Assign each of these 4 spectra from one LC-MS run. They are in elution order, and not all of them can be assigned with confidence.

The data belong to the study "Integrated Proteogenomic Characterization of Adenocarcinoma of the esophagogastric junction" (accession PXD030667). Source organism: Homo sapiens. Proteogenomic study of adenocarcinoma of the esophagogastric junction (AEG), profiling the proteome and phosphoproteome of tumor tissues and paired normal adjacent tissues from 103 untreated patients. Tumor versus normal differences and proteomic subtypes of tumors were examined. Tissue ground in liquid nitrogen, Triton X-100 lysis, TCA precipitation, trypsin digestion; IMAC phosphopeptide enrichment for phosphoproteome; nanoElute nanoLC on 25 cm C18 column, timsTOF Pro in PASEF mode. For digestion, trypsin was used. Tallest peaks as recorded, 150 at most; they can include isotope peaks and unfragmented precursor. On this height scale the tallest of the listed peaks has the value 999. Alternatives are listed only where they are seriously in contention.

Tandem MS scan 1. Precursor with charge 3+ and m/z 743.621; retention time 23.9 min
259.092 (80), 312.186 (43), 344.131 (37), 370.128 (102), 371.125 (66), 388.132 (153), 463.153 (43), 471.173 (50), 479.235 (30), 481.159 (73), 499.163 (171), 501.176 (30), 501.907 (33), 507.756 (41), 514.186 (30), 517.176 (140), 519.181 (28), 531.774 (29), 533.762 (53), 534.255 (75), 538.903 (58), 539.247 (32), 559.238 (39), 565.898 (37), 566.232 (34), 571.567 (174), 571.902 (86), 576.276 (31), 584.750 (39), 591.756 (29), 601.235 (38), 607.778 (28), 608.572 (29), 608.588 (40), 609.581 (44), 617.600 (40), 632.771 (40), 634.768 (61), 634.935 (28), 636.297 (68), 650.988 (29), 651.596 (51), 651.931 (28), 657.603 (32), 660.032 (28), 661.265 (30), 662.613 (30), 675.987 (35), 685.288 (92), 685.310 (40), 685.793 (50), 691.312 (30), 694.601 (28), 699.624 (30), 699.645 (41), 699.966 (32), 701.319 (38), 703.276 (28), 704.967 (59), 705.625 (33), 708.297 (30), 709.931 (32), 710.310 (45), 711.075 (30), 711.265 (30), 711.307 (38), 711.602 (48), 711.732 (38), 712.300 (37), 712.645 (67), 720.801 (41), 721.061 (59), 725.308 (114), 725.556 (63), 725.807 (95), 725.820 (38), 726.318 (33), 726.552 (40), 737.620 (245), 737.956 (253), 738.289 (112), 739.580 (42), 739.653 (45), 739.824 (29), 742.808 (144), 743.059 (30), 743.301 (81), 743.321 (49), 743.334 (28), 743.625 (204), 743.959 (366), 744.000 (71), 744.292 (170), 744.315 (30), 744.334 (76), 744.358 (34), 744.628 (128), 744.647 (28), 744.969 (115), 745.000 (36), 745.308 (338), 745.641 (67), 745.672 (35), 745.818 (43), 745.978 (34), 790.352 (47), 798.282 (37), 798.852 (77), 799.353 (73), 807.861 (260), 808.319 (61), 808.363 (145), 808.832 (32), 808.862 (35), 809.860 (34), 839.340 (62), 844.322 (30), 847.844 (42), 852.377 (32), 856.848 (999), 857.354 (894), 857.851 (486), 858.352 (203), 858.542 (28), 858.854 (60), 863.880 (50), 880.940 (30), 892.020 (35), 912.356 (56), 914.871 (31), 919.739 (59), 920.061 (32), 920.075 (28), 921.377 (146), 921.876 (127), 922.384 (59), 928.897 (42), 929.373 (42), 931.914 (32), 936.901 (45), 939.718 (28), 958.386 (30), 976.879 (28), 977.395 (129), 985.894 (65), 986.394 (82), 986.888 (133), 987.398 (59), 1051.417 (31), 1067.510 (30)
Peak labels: 576.28: y4+; 507.76: y8++; 634.77: y10++; 685.29: y11++; 808.32: y13++; 856.85: y14++; 921.38: y15++; 985.89: y16++; 657.60: y16+++; 259.09: b2+; 388.13: b3+; 517.18: b4+; 636.30: y11-H3PO4++; 807.86: y14-H3PO4++; 847.84: y14-H2O++; 912.36: y15-H2O++; 936.90: y16-H3PO4++; 976.88: y16-H2O++; 977.40: y16-NH3++; 370.13: b3-H2O+; 499.16: b4-H2O+; 737.62: precursor-H2O+++; 743.63: precursor+++; 685.79: y11++ M+1; 737.96: precursor-H2O+++ M+1; 738.29: precursor-H2O+++ M+2; 743.96: precursor+++ M+1; 744.29: precursor+++ M+2; 808.36: y14-H3PO4++ M+1; 808.86: y14-H3PO4++ M+2; 857.35: y14++ M+1; 857.85: y14++ M+2; 858.35: y14++ M+3; 921.88: y15++ M+1; 922.38: y15++ M+2; 986.39: y16++ M+1; 986.89: y16++ M+2
Assignment: EEEEPMDTS[Phospho]SVTHTEHYK (confidence 0.35) or EEEEPMDTSS[Phospho]VTHTEHYK (confidence 0.25) or EEEEPMDTSSVT[Phospho]HTEHYK (confidence 0.15) or EEEEPMDTSSVTHT[Phospho]EHYK (confidence 0.10)

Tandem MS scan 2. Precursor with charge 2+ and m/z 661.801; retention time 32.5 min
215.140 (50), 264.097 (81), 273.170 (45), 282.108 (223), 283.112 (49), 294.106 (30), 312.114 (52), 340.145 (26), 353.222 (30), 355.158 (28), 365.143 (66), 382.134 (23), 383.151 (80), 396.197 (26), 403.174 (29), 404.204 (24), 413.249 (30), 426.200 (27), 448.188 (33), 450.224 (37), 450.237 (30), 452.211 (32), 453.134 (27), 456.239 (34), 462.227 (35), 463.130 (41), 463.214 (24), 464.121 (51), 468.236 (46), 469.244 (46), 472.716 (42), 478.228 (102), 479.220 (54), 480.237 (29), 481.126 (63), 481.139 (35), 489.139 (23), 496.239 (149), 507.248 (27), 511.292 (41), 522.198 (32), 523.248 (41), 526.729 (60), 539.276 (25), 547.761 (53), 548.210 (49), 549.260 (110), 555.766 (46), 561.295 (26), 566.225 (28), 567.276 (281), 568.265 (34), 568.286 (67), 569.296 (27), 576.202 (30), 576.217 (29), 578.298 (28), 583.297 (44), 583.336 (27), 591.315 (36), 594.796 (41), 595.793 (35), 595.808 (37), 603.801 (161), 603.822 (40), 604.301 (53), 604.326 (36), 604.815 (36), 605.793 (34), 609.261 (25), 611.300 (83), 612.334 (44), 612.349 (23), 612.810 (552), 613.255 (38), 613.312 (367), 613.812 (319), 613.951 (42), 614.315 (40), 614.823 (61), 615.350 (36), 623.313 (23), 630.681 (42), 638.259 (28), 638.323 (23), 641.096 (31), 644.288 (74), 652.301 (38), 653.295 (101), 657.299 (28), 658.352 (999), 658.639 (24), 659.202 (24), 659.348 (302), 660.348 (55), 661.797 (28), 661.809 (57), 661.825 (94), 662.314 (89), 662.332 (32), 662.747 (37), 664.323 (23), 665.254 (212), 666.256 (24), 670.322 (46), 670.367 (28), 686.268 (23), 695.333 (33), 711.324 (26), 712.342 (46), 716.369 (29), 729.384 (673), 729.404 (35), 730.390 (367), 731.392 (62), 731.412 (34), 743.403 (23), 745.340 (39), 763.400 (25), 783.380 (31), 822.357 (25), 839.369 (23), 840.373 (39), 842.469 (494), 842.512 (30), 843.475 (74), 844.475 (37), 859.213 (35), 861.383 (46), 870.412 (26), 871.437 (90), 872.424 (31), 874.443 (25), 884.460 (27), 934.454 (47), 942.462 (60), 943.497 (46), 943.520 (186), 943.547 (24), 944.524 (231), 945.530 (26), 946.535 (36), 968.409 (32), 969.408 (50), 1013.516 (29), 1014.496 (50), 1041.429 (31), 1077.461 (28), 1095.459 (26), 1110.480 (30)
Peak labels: 462.23: y4+; 561.30: y5+; 658.35: y6+; 729.38: y7+; 842.47: y8+; 943.52: y9+; 578.30: y11++; 481.14: b4+; 665.25: b6+; 861.38: b8+; 569.30: y11-H2O++; 282.11: b3-H3PO4+; 383.15: b4-H3PO4+; 463.13: b4-H2O+; 496.24: b5-H3PO4+; 576.20: b5-H2O+; 567.28: b6-H3PO4+; 664.32: b7-H3PO4+; 763.40: b8-H3PO4+; 453.13: a4+; 612.81: precursor-H3PO4++; 653.30: precursor-NH3++; 215.14: TL internal; 283.11: b3-H3PO4+ M+1; 613.31: precursor-H3PO4++ M+1; 613.81: precursor-H3PO4++ M+2; 614.32: precursor-H3PO4++ M+3; 666.26: b6+ M+1; 730.39: y7+ M+1; 731.39: y7+ M+2; 843.48: y8+ M+1; 844.48: y8+ M+2
Assignment: S[Phospho]PDTLAPVASER (confidence 0.99)
Formula: C52H88N15O23P | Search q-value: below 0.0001

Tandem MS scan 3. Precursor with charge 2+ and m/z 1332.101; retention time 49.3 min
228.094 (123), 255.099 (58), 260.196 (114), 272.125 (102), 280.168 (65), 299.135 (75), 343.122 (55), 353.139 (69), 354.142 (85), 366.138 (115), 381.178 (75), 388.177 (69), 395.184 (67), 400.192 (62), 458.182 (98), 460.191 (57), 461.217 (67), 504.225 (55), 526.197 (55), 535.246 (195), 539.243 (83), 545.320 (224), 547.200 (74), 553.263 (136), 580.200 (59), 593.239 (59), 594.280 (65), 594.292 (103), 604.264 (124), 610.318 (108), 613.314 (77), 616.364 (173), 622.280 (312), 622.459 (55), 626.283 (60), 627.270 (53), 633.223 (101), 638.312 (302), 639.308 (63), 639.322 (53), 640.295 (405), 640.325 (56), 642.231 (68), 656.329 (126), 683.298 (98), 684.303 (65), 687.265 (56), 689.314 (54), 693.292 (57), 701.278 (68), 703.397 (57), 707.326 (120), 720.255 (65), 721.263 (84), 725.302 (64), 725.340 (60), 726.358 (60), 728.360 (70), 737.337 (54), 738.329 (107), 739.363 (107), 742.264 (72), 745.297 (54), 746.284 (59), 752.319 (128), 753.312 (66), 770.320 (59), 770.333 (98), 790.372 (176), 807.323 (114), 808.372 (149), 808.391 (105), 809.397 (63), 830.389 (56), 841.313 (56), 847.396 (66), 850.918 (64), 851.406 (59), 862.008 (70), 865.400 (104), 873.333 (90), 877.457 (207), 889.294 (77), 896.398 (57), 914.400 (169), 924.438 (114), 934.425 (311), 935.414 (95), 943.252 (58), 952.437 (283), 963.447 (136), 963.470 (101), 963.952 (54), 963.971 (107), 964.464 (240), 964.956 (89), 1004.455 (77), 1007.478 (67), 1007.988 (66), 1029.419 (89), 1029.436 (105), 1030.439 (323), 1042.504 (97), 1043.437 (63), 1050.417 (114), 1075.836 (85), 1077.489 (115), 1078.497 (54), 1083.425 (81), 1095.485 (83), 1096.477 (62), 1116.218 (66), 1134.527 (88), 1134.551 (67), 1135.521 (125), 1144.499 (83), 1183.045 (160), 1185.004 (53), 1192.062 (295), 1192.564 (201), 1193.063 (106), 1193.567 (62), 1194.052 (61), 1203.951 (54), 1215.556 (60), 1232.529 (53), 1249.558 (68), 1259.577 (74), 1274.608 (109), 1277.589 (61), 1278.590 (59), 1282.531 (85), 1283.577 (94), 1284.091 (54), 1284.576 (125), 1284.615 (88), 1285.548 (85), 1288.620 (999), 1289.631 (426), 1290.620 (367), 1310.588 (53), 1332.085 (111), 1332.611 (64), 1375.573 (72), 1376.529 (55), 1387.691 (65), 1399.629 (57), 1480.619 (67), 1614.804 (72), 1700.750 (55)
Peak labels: 260.20: y2+; 545.32: y5+; 616.36: y6+; 703.40: y7+; 877.46: y9+; 1134.55: y11+; 1288.62: y13+; 1387.69: y14+; 850.92: y17++; 963.47: y20++; 1042.50: y22++; 1192.06: y25++; 580.20: b5+; 1050.42: b11+; 1375.57: b14+; 1077.49: y23-NH3++; 1134.53: y24-H2O++; 1183.05: y25-H2O++; 280.17: b3-H3PO4+; 553.26: b6-H3PO4+; 633.22: b6-H2O+; 640.30: b7-H3PO4+; 720.26: b7-H2O+; 737.34: b8-H3PO4+; 808.39: b9-H3PO4+; 865.40: b10-H3PO4+; 952.44: b11-H3PO4+; 1277.59: b14-H3PO4+; 539.24: PAGSPE internal; 809.40: b9-H3PO4+ M+1; 963.97: y20++ M+1; 1192.56: y25++ M+1; 1193.06: y25++ M+2; 1193.57: y25++ M+3; 1278.59: b14-H3PO4+ M+1; 1289.63: y13+ M+1
Assignment: S[Phospho]LPDSASPAGSPEVPGPC[Carbamidomethyl]SSSAGLDLK (confidence 0.85) or SLPDS[Phospho]ASPAGSPEVPGPC[Carbamidomethyl]SSSAGLDLK (confidence 0.10) or SLPDSAS[Phospho]PAGSPEVPGPC[Carbamidomethyl]SSSAGLDLK (confidence 0.05)
Formula: C108H176N29O45PS | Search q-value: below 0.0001

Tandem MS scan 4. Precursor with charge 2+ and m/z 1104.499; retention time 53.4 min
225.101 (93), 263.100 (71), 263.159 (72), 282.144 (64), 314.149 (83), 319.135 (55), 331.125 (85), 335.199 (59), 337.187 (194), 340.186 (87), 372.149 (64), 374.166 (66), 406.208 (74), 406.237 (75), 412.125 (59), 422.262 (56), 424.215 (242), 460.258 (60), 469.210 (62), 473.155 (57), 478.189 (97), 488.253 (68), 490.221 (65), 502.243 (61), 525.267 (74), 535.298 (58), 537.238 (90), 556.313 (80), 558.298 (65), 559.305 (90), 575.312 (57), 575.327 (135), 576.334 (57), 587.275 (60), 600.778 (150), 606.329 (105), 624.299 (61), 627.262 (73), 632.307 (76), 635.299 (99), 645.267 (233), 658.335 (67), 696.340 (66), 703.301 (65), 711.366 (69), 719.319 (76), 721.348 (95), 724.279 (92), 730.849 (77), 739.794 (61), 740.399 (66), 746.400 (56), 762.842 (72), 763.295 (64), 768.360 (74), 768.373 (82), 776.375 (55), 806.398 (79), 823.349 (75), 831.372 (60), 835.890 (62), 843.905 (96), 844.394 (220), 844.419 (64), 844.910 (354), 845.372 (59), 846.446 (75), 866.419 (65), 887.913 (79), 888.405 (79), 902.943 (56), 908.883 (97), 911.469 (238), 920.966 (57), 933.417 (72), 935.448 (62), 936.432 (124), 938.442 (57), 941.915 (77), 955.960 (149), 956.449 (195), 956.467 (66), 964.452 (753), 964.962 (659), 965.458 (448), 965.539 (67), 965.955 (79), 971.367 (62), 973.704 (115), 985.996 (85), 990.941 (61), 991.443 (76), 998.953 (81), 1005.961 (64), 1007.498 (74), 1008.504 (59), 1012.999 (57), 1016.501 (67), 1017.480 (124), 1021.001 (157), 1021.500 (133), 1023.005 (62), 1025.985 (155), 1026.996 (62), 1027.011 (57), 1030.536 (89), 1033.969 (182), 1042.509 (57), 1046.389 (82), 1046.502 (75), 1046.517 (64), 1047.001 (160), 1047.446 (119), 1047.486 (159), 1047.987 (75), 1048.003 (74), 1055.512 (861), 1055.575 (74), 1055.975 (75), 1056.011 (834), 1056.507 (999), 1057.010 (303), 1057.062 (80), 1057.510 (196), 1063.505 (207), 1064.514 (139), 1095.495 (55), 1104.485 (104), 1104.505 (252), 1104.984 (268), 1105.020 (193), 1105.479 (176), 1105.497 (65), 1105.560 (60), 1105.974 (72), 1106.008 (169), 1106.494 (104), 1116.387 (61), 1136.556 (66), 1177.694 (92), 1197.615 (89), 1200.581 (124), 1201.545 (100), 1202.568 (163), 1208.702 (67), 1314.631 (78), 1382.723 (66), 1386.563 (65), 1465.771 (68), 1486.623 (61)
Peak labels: 575.33: y5+; 806.40: y7+; 935.45: y8+; 1063.51: y9+; 1200.58: y10+; 600.78: y10++; 730.85: y12++; 843.91: y14++; 964.45: y17++; 1021.00: y18++; 558.30: y5-NH3+; 955.96: y17-NH3++; 337.19: b4-H3PO4+; 424.22: b5-H3PO4+; 768.36: b14-H3PO4++; 1055.51: precursor-H3PO4++; 1095.50: precursor-H2O++; 1104.51: precursor++; 576.33: y5+ M+1; 956.47: y17-NH3++ M+1; 964.96: y17++ M+1; 965.46: y17++ M+2; 965.96: y17++ M+3; 1021.50: y18++ M+1; 1056.01: precursor-H3PO4++ M+1; 1056.51: precursor-H3PO4++ M+2; 1057.01: precursor-H3PO4++ M+3; 1064.51: y9+ M+1
Assignment: S[Phospho]LPGSPEFLHQEAC[Carbamidomethyl]PFVGR (confidence 0.98)
Formula: C95H143N26O31PS | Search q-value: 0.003